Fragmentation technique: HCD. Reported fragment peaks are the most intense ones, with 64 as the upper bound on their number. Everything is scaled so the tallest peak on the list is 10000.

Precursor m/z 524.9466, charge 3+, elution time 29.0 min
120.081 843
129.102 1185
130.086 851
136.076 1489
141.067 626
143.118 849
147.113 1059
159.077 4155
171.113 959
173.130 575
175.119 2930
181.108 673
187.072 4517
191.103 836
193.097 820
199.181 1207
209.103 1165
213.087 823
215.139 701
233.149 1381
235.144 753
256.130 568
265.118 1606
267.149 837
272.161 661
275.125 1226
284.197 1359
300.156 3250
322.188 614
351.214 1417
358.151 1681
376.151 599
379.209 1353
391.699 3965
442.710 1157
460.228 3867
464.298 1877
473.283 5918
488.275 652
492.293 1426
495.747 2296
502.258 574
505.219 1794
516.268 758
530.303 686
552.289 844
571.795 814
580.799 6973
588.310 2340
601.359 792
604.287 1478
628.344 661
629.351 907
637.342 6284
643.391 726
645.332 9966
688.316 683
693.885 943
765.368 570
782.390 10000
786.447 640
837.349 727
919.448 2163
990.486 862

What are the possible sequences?
DAILGLAHHGN[Deamidated]GQLR, confident

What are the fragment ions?
y7 (782.390), y6 (645.332), y11++ (580.799), y12++ (637.342), y4 (473.283), b2 (187.072), a2 (159.077), y7++ (391.699), y8++ (460.228), b3 (300.156), y1 (175.119), y5 (588.310), y9++ (495.747), y8 (919.448), internal-ILG (284.197), internal-GLAH (379.209), internal-HH (275.125), internal-AH (209.103), internal-LG (171.113), y13++ (693.885), y9 (990.486), internal-LG-CO (143.118), y10++ (552.289), internal-AH-CO (181.108), a3 (272.161), internal-LAH (322.188), y7-NH3 (765.368)